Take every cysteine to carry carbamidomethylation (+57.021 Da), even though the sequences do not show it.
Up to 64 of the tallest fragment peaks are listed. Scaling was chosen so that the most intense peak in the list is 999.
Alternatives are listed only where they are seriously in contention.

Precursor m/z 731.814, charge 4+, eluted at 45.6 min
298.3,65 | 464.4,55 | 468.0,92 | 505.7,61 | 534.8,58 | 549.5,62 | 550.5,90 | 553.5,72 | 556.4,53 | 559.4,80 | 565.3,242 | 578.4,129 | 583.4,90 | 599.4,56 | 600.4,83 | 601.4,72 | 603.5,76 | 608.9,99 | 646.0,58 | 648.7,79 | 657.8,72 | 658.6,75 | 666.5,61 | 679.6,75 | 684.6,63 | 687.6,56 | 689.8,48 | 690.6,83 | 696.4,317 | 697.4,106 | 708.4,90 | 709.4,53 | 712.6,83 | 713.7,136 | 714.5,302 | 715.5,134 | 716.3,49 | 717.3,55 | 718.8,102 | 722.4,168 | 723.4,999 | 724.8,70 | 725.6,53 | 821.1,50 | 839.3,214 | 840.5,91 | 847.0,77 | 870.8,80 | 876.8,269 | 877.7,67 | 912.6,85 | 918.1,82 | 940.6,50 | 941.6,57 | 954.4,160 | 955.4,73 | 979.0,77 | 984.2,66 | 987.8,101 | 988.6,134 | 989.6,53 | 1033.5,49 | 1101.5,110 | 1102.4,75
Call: CHSIINPKPFHSNCMFDTCNCER
Estimated confidence: almost certain, 99%
Next best: none close
Modified residues: only the fixed ones
Calculated monoisotopic mass: 2923.2081 Da
Matched intensity: 35%
Bond coverage: 9 of 22
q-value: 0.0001
Interpreted peaks: 696.4 (b17+++), 876.8 (y21+++), 565.3 (b14+++), 839.3 (y6), 954.4 (y7), 578.4 (y4), 1101.5 (y8), 987.8 (y15++), 608.9 (b15+++), 840.5 (y6 isotope), 708.4 (b6-NH3), 583.4 (a5), 912.6 (b15++), 847.0 (b14++), 1102.4 (y8 isotope), 955.4 (y7 isotope), 298.3 (b2), 666.5 (b11++), 464.4 (y3), 709.4 (b6-NH3 isotope)

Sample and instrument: Derived from Homo sapiens. The sample: strain: Calu-3; material: lung epithelial cells. Proteolysis: trypsin. The instrument was LTQ Orbitrap Velos, and the fragmentation method was CID. MS2 resolution: low (0.5 m/z tolerance).